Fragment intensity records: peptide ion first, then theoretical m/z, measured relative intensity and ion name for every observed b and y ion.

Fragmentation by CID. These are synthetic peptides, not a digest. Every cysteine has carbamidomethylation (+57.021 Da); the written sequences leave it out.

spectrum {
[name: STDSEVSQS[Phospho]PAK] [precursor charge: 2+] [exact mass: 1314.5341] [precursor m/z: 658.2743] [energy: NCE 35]
peak_mz    int [%]    label
--------------------------------
189.087    2          b2
304.114    6          b3
315.203    11         y3
391.146    6          b4
398.684    2          y7^2
463.205    2          y8^2
482.201    34         y4
506.721    4          y9^2
520.189    20         b5
564.234    22         y10^2
610.260    54         y5
614.758    4          y11^2
619.257    37         b6
697.292    100        y6
706.289    5          b7
796.360    65         y7
834.348    16         b8
925.403    9          y8
1001.346   2          b9
1012.435   17         y9
1098.399   1          b10
1127.462   19         y10
1169.436   6          b11
}

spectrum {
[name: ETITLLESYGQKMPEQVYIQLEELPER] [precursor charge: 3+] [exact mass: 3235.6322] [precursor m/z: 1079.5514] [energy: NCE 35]
peak_mz    int [%]    label
--------------------------------
401.214    44         y3
514.298    24         y4
563.809    2          y9^2
643.341    16         y5
645.340    2          y10^2
671.397    2          b6
682.359    3          b12^2
772.384    34         y6
800.440    3          b7
823.425    1          y13^2
860.927    3          b15^2
871.952    30         y14^2
885.468    20         y7
887.472    3          b8
924.956    2          b16^2
937.472    9          y15^2
974.490    20         b17^2
1001.519   11         y16^2
1013.526   28         y8
1050.535   5          b9
1056.022   16         b18^2
1065.549   2          y17^2
1094.059   4          y18^2
1112.564   12         b19^2
1126.610   20         y9
1175.591   5          y19^2
1176.593   16         b20^2
1219.107   4          y20^2
1233.135   32         b21^2
1235.615   7          b11
1283.628   8          y21^2
1289.674   43         y10
1297.656   20         b22^2
1340.170   6          y22^2
1362.178   52         b23^2
1363.710   42         b12
1388.742   7          y11
1396.712   2          y23^2
1418.720   100        b24^2
1447.236   3          y24^2
1467.246   1          b25^2
1494.751   31         b13
1503.778   1          y25^2
1516.801   2          y12
1531.768   7          b26^2
1720.846   2          b15
1742.896   8          y14
1848.905   2          b16
1947.973   3          b17
}

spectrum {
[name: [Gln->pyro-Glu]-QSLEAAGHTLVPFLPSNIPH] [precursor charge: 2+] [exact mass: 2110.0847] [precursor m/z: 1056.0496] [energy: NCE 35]
peak_mz    int [%]    label
--------------------------------
480.257    2          y4
512.235    1          b5
640.294    1          b7
664.341    26         y6
777.353    13         b8
835.954    3          y16^2
878.400    10         b9
924.494    1          y8
929.989    3          b18^2
991.484    19         b10
1021.547   98         y9
1090.553   100        b11
1120.615   10         y10
1233.699   5          y11
1334.747   13         y12
1447.758   27         b14
1528.827   2          y14
1745.886   2          b17
1858.970   21         b18
}

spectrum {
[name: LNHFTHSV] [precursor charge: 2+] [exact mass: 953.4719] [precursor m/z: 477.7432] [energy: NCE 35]
peak_mz    int [%]    label
--------------------------------
205.118    13         y2
228.134    11         b2
342.177    6          y3
364.180    66         y6^2
365.193    17         b3
375.688    18         b6^2
419.204    100        b7^2
421.201    16         y7^2
443.225    14         y4
512.262    7          b4
590.293    20         y5
613.309    5          b5
727.352    30         y6
750.368    15         b6
837.400    5          b7
841.395    2          y7
}

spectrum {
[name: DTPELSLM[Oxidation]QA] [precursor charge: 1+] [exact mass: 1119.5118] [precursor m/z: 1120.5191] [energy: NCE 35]
peak_mz    int [%]    label
--------------------------------
365.149    6          y3
478.233    6          y4
556.261    3          b5
565.265    13         y5
643.293    3          b6
678.349    12         y6
756.377    12         b7
903.413    35         b8
904.444    100        y8
1005.492   4          y9
1031.471   47         b9
}